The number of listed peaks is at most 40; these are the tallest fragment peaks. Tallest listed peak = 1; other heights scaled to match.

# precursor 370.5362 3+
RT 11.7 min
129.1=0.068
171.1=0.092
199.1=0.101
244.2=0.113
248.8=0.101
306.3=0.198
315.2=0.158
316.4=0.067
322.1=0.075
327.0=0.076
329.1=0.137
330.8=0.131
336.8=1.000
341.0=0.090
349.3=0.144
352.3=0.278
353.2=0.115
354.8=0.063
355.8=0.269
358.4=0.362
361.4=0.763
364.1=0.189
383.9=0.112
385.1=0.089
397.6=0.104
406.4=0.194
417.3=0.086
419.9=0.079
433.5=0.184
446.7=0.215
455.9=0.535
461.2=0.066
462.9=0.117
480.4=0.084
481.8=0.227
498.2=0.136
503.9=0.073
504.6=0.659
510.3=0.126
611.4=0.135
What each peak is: 244.2 y(2) +PK, 510.3 y(4) +EH, 611.4 y(5) +T, 306.3 y(5)^2+, 406.4 y(7)^2+ +SI, 455.9 y(8)^2+ +V, 504.6 y(9)^2+ +P, 336.8 y(9)^3+, 199.1 b(2) +TP, 385.1 b(4) +VS, 498.2 b(5) +I, 433.5 b(8)^2+ +TEH, 481.8 b(9)^2+ +P, 129.1 y(1)-H2O, 171.1 a(2)
Peptide matches: {"TPVSITEHPK picked at isotope +1": "85%", "EAPTVTLHNK": "10%"}
Chemical formula: C49H81N13O16; Theoretical neutral mass: 1107.5924 Da; Share of listed intensity explained: 49%; Bonds covered: 8 of 9; Order not fixed by the main ion series: E7-H8

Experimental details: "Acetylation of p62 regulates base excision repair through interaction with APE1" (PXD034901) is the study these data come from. Organism: Homo sapiens. Conditions of this sample: material: cells; genotype: Flag-p62 K264Q (acetylation-mimic) expression; treatment: pull-down bait Flag-p62-K264Q; extract: Flag-M2 affinity purification. The proteins had been digested by trypsin. Acquisition details: instrument LTQ Orbitrap Elite, fragmentation CID. Fragment tolerance: 0.5 m/z.